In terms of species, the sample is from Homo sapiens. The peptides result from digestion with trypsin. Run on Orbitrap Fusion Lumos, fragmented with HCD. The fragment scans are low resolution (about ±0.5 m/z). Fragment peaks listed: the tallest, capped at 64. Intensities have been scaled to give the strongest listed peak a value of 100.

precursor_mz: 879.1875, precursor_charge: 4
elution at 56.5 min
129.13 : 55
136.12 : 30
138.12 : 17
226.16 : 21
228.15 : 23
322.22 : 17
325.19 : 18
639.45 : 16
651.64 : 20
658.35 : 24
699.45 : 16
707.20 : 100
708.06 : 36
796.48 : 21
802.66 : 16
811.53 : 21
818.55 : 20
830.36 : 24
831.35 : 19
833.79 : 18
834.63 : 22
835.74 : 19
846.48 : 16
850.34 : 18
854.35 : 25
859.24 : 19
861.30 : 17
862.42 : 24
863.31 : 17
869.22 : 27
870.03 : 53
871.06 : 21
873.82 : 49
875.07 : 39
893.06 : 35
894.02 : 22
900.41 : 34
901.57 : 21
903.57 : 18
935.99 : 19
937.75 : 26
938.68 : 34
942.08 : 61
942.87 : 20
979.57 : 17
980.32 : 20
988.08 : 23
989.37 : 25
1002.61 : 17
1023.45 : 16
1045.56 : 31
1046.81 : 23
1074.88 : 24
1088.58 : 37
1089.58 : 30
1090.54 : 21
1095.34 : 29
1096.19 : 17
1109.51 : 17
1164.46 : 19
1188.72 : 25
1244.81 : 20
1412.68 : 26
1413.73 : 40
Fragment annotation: y6 796.48, y8 +AL 980.32, y14 2+ 834.63, y15 2+ +A 870.03, y16 2+ +H 938.68, y17 2+ +V 988.08, y18 2+ +D 1045.56, y19 2+ +V 1095.34, y24 3+ 893.06, y25 2+ +F 1412.68, y25 3+ 942.08, b2 +VK 228.15, precursor-H2O 4+ 875.07, immonium Y 136.12
Rank 1: VKWYLFGMGNEVDVHAAFFHGQALTN[Deamidated]KNYR (confidence 40%); alternatively VKWYLFGMGNEVDVHAAFFHGQALTNKN[Deamidated]YR (confidence 20%); alternatively VKWYLFGMGNEVDVHAAFFHGQ[Deamidated]ALTNKNYR (confidence 15%)
Measured neutral mass: 3512.721 Da